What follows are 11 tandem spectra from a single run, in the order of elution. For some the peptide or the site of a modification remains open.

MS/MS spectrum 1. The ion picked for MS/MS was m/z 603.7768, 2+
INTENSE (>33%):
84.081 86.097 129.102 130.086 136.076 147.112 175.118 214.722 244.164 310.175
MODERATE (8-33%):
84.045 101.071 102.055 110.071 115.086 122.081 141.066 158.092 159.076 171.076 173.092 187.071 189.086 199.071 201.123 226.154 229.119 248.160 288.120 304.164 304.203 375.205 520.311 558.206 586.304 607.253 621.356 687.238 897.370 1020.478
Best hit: GETC[Carboxymethyl]HTPLYK (0.99)
Calculated monoisotopic mass: 1205.5387 Da | Cleavages seen: 6 of 9 | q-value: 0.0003 | Precursor neutral mass: 1205.539 Da
Fragment ions: 84.045 -> immonium E-H2O, 84.081 -> immonium K-NH3, 86.097 -> immonium L/I, 102.055 -> immonium E, 110.071 -> immonium H, 129.102 -> y1-H2O, 130.086 -> y1-NH3, 136.076 -> immonium Y, 147.112 -> y1, 159.076 -> a2, 187.071 -> b2, 288.120 -> b3, 310.175 -> y2, 520.311 -> y4, 621.356 -> y5, 687.238 -> b6, 897.370 -> b8, 1020.478 -> y8

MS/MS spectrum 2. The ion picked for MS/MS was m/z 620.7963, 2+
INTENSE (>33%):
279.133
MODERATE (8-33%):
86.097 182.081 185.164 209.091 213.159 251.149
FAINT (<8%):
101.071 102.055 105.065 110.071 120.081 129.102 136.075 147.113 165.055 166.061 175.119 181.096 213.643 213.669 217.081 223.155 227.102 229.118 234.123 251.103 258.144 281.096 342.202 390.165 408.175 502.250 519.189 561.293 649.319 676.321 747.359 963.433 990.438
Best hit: LHPEDFPEEK (0.90)
Calculated monoisotopic mass: 1239.5772 Da | Cleavages seen: 4 of 9 | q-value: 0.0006 | Precursor neutral mass: 1239.578 Da
Fragment ions: 86.097 -> immonium L/I, 102.055 -> immonium E, 110.071 -> immonium H, 120.081 -> immonium F, 129.102 -> y1-H2O, 147.113 -> y1, 223.155 -> a2, 251.149 -> b2, 258.144 -> y2-H2O, 502.250 -> y4, 649.319 -> y5, 990.438 -> y8

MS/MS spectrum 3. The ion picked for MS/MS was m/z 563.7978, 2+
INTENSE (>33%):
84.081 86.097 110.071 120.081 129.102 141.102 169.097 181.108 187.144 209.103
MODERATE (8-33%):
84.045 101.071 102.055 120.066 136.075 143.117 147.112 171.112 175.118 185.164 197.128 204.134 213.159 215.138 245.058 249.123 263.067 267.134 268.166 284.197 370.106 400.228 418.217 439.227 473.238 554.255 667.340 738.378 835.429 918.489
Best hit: HAPVFELEGK (0.90)
Calculated monoisotopic mass: 1125.5819 Da | Cleavages seen: 3 of 9 | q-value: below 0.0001 | Precursor neutral mass: 1125.581 Da
Fragment ions: 84.045 -> immonium E-H2O, 84.081 -> immonium K-NH3, 86.097 -> immonium L/I, 102.055 -> immonium E, 110.071 -> immonium H, 120.081 -> immonium F, 129.102 -> y1-H2O, 147.112 -> y1, 181.108 -> a2, 204.134 -> y2, 209.103 -> b2, 268.166 -> internal APV, 473.238 -> internal PVFE, 918.489 -> y8
Probably mixed in: EC[Carboxymethyl]PAIDYTR [z=2] - 175.118 -> y1, 439.227 -> y3, 554.255 -> y4, 667.340 -> y5, 738.378 -> y6, 835.429 -> y7

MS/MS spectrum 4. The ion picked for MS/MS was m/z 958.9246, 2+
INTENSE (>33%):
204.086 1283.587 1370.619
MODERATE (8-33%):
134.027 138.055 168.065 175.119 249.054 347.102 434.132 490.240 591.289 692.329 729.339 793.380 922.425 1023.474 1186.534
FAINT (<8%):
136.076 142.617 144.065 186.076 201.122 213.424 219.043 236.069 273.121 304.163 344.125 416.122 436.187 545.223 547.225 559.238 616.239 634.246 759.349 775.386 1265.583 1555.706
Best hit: LSC[Carboxymethyl]GQSPYTETTTWER (0.99)
Calculated monoisotopic mass: 1915.8258 Da | Cleavages seen: 13 of 15 | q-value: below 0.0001 | Precursor neutral mass: 1915.835 Da
Fragment ions: 136.076 -> immonium Y, 175.119 -> y1, 201.122 -> b2, 219.043 -> internal C[Carboxymethyl]G, 249.054 -> internal SC[Carboxymethyl], 273.121 -> internal GQS, 304.163 -> y2, 344.125 -> b3-H2O, 347.102 -> internal C[Carboxymethyl]GQ, 434.132 -> internal SC[Carboxymethyl]GQ, 490.240 -> y3, 547.225 -> b5, 591.289 -> y4, 616.239 -> b6-H2O, 634.246 -> b6, 692.329 -> y5, 793.380 -> y6, 922.425 -> y7, 1023.474 -> y8, 1186.534 -> y9, 1265.583 -> y10-H2O, 1283.587 -> y10, 1370.619 -> y11, 1555.706 -> y13

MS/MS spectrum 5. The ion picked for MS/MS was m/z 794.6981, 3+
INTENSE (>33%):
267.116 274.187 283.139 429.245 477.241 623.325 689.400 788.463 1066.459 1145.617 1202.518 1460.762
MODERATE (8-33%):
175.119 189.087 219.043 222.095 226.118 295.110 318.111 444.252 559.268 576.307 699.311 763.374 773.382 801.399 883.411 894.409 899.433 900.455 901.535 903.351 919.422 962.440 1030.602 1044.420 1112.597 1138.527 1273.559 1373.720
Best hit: TSSGNVWVTHEEM[Oxidation]ETLETSTK (0.60)
Precursor neutral mass: 2381.072 Da
Fragment ions: 189.087 -> b2, 283.139 -> y5++
Probably mixed in: KSDIDEIVLVGGSTR [z=2] - 175.119 -> y1, 477.241 -> y5, 559.268 -> b5, 576.307 -> y6, 788.463 -> y8, 801.399 -> b7, 1145.617 -> y11, 1373.720 -> y13, 1460.762 -> y14

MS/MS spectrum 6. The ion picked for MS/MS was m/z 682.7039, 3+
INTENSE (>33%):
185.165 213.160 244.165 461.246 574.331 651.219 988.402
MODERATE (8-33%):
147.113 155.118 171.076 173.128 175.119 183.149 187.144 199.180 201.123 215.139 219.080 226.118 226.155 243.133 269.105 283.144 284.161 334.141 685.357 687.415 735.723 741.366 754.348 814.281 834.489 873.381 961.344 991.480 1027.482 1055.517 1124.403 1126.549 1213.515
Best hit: LVYSTLAGEQYHEVLVPK (0.60)
Precursor neutral mass: 2045.090 Da
Fragment ions: 147.113 -> y1, 185.165 -> a2, 213.160 -> b2, 226.155 -> y2-H2O, 244.165 -> y2, 685.357 -> y12++

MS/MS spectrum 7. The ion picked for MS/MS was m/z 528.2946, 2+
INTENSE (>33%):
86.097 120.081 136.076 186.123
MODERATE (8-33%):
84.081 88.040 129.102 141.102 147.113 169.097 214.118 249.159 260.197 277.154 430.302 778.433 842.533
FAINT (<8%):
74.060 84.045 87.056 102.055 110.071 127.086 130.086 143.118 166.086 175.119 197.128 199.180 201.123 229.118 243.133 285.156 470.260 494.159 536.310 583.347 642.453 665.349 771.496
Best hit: YLIEFELK selected as M+1 (0.85)
Calculated monoisotopic mass: 1053.5746 Da | Cleavages seen: 5 of 7 | Precursor neutral mass: 1054.575 Da (M+1 peak)
Fragment ions: 84.045 -> immonium E-H2O, 84.081 -> immonium K-NH3, 86.097 -> immonium L/I, 102.055 -> immonium E, 120.081 -> immonium F, 129.102 -> y1-H2O, 130.086 -> y1-NH3, 136.076 -> immonium Y, 147.113 -> y1, 243.133 -> internal IE, 249.159 -> a2, 260.197 -> y2, 277.154 -> b2, 536.310 -> y4, 665.349 -> y5, 778.433 -> y6
Probably mixed in: NVAELVGILK [z=2] - 214.118 -> b2, 285.156 -> b3, 430.302 -> y4, 642.453 -> y6, 771.496 -> y7, 842.533 -> y8

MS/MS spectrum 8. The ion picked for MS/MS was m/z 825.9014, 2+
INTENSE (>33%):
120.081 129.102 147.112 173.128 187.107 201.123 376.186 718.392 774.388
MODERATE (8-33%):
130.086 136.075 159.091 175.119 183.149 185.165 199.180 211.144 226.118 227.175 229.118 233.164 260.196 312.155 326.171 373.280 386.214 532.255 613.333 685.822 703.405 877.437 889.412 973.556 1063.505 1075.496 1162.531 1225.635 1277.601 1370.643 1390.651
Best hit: IFDISWDPYQPNR (0.99)
Calculated monoisotopic mass: 1649.7838 Da | Cleavages seen: 7 of 12 | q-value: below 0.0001 | Precursor neutral mass: 1649.788 Da
Fragment ions: 120.081 -> immonium F, 136.075 -> immonium Y, 159.091 -> immonium W, 175.119 -> y1, 233.164 -> a2, 376.186 -> b3, 386.214 -> y3, 774.388 -> y6, 889.412 -> y7, 1075.496 -> y8, 1162.531 -> y9

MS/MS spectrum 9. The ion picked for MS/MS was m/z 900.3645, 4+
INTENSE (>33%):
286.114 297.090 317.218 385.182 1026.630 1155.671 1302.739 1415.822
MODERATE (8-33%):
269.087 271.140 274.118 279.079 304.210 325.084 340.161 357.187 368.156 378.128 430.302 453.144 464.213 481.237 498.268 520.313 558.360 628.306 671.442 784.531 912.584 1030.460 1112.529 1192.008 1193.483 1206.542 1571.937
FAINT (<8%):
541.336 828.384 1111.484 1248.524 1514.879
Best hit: C[Carboxymethyl]YQSWDDFIC[Carboxymethyl]YC[Carboxymethyl]ELTGYKGETC[Carboxymethyl]HTPLYK (0.90)
Calculated monoisotopic mass: 3597.4397 Da | Cleavages seen: 8 of 27 | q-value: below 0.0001 | Precursor neutral mass: 3597.429 Da
Fragment ions: 297.090 -> a2, 325.084 -> b2, 453.144 -> b3, 520.313 -> y4, 828.384 -> y14++, 1111.484 -> y18++, 1192.008 -> y19++, 1206.542 -> y10, 1248.524 -> y20++
Probably mixed in: NNGVLFENQLLQIGLK [z=2] - 286.114 -> b3, 317.218 -> y3, 385.182 -> b4, 430.302 -> y4, 498.268 -> b5, 558.360 -> y5, 671.442 -> y6, 784.531 -> y7, 912.584 -> y8, 1026.630 -> y9, 1155.671 -> y10, 1302.739 -> y11, 1415.822 -> y12, 1514.879 -> y13

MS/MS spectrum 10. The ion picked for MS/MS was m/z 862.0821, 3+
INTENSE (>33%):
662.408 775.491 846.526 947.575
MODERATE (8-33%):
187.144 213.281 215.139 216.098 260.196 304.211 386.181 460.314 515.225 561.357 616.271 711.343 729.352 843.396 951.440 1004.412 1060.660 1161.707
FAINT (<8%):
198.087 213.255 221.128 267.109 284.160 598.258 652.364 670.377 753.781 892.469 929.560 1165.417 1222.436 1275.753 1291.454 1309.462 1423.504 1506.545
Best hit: TFHETLNC[Carboxymethyl]C[Carboxymethyl]GSNTLTALTTSILK (0.99)
Calculated monoisotopic mass: 2583.2197 Da | Cleavages seen: 19 of 22 | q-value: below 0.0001 | Precursor neutral mass: 2583.224 Da
Fragment ions: 187.144 -> y3++, 198.087 -> internal NT-H2O, 215.139 -> internal TL, 216.098 -> internal NT, 221.128 -> a2, 260.196 -> y2, 267.109 -> internal HE, 386.181 -> b3, 460.314 -> y4, 515.225 -> b4, 561.357 -> y5, 598.258 -> b5-H2O, 616.271 -> b5, 662.408 -> y6, 711.343 -> b6-H2O, 729.352 -> b6, 753.781 -> b13-H2O++, 775.491 -> y7, 843.396 -> b7, 846.526 -> y8, 929.560 -> y9-H2O, 947.575 -> y9, 1004.412 -> b8, 1060.660 -> y10, 1161.707 -> y11, 1165.417 -> b9, 1222.436 -> b10, 1275.753 -> y12, 1291.454 -> b11-H2O, 1309.462 -> b11, 1423.504 -> b12, 1506.545 -> b13-H2O

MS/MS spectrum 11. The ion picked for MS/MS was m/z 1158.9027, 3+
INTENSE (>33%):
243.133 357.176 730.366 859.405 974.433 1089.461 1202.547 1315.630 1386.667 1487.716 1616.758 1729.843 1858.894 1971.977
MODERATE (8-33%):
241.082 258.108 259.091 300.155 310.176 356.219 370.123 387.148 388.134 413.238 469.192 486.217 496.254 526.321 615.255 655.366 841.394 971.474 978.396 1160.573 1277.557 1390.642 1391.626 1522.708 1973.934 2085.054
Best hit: VQEEESEFLGEILIELETALLDDEPHWYK (0.99)
Calculated monoisotopic mass: 3473.6766 Da | Cleavages seen: 20 of 28 | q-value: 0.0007 | Precursor neutral mass: 3473.686 Da
Fragment ions: 241.082 -> internal EE-H2O, 243.133 -> internal EI, 258.108 -> internal QE, 259.091 -> internal EE, 300.155 -> internal LGE, 310.176 -> y2, 356.219 -> internal EIL, 357.176 -> b3, 370.123 -> internal EEE-H2O, 387.148 -> internal QEE, 388.134 -> internal EEE, 413.238 -> internal LGEI, 469.192 -> b4-NH3, 486.217 -> b4, 496.254 -> y3, 615.255 -> b5, 730.366 -> y5, 841.394 -> y6-H2O, 859.405 -> y6, 974.433 -> y7, 978.396 -> b8, 1089.461 -> y8, 1202.547 -> y9, 1277.557 -> b11, 1315.630 -> y10, 1386.667 -> y11, 1390.642 -> b12, 1487.716 -> y12, 1616.758 -> y13, 1729.843 -> y14, 1858.894 -> y15, 1971.977 -> y16, 2085.054 -> y17

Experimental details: Species listed for the study: Callithrix jacchus and Mus musculus. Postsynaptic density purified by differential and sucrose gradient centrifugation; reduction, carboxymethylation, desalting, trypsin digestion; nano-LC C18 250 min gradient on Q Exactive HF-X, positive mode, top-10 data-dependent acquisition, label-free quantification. Experimental condition: health: normal; time: adult; extract: postsynaptic density fraction. The sample was digested using trypsin. Instrument: Q Exactive HF-X, HCD.